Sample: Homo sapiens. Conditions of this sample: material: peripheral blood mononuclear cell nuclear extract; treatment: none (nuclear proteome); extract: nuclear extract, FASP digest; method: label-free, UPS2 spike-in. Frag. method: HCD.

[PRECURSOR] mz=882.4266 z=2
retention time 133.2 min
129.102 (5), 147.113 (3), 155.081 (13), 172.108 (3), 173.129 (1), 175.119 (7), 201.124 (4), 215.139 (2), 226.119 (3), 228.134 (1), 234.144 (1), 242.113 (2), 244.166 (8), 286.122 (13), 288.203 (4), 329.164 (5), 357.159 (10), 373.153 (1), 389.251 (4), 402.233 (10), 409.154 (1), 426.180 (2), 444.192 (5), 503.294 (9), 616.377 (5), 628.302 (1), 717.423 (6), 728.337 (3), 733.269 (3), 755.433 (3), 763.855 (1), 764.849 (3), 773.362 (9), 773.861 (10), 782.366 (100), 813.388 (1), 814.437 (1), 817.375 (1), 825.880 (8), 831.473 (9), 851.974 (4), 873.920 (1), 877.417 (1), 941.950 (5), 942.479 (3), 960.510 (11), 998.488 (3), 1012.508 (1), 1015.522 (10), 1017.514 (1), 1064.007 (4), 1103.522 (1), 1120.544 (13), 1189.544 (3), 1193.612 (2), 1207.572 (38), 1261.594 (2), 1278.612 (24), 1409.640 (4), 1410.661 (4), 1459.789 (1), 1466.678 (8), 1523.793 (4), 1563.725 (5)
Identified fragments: internal PG (155.081), a2 (173.129), y1 (175.119), b2 (201.124), internal TL (215.139), internal LN (228.134), internal SPG (242.113), internal PGM (286.122), y2 (288.203), internal PGMA (357.159), internal SPGM (373.153), y3 (389.251), internal PGMAS (444.192), y4 (503.294), y5 (616.377), y6 (717.423), y14-H2O++ (773.362), y14-NH3++ (773.861), y14++ (782.366), y7-NH3 (814.437), y15-NH3++ (817.375), y15++ (825.880), y7 (831.473), precursor-NH3++ (873.920), y8 (960.510), y9-NH3 (1103.522), y9 (1120.544), y10 (1207.572), y11-NH3 (1261.594), y11 (1278.612), y12 (1409.640), y13 (1466.678), y14 (1563.725)
Peptide candidates:
  ISPGMASC(cam)ENTLNTLR | firm, 99%
Modified residues: carbamidomethylation on C8 | Molecular formula: C71H122N22O26S2 | Precursor mass error: +2.5 ppm | Matched intensity: 77% | Taxon: Homo sapiens | Observed mass: 1762.839 Da | Order not fixed by the main ion series: none